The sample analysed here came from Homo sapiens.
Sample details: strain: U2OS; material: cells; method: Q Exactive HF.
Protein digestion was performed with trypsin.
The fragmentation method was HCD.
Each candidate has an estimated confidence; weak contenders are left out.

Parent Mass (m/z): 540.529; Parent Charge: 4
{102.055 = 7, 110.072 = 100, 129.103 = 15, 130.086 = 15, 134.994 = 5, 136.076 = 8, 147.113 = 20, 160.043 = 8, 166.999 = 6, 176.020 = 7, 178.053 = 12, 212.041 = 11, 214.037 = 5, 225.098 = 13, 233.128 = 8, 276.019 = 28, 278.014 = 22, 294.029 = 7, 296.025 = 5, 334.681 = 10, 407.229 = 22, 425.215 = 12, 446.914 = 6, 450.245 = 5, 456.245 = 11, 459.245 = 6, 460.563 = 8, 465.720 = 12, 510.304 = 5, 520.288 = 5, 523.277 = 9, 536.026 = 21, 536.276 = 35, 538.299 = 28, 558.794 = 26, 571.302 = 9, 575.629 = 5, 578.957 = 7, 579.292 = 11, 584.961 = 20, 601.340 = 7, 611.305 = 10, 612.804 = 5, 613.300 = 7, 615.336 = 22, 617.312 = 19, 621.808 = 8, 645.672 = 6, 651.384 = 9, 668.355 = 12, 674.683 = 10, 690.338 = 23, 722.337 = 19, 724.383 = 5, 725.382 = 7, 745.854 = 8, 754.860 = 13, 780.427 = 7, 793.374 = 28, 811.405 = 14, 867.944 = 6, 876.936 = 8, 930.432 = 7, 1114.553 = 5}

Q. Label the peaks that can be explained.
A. 147.113 [y1] | 407.229 [y3] | 536.276 [y4] | 722.337 [y6] | 793.374 [y7] | 930.432 [y8] | 465.720 [y8++] | 1114.553 [y10] | 621.808 [y11++] | 690.338 [y12++] | 460.563 [y12+++] | 754.860 [y13++] | 811.405 [y14++] | 867.944 [y15++] | 645.672 [y17+++] | 674.683 [y18+++] | 225.098 [b2] | 425.215 [b4] | 538.299 [b5] | 651.384 [b6] | 780.427 [b7] | 459.245 [b8++] | 523.277 [b9++] | 558.794 [b10++] | 615.336 [b11++] | 456.245 [b12+++] | 876.936 [b16++] | 584.961 [b16+++] | 617.312 [b17+++] | 129.103 [y1-H2O] | 130.086 [y1-NH3] | 612.804 [y11-H2O++] | 613.300 [y11-NH3++] | 745.854 [y13-H2O++] | 520.288 [b5-H2O] | 450.245 [b8-H2O++] | 510.304 [a5] | 536.026 [p-H2O++++] | 102.055 [imm. E] | 110.072 [imm. H] | 136.076 [imm. Y]

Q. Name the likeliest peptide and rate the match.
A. HSSLLIEHQALHAGEEPYK [high]

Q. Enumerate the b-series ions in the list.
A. b2, b4, b5, b6, b7, b8, b9, b10, b11, b12, b16 and b17.

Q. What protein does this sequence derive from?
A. Zinc finger protein 473 (ZNF473, Q8WTR7), residues 386 to 404.

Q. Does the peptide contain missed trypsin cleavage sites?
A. Count: 0.

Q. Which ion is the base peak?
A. The signal at m/z 110.072 is annotated imm. H: the immonium ion of histidine.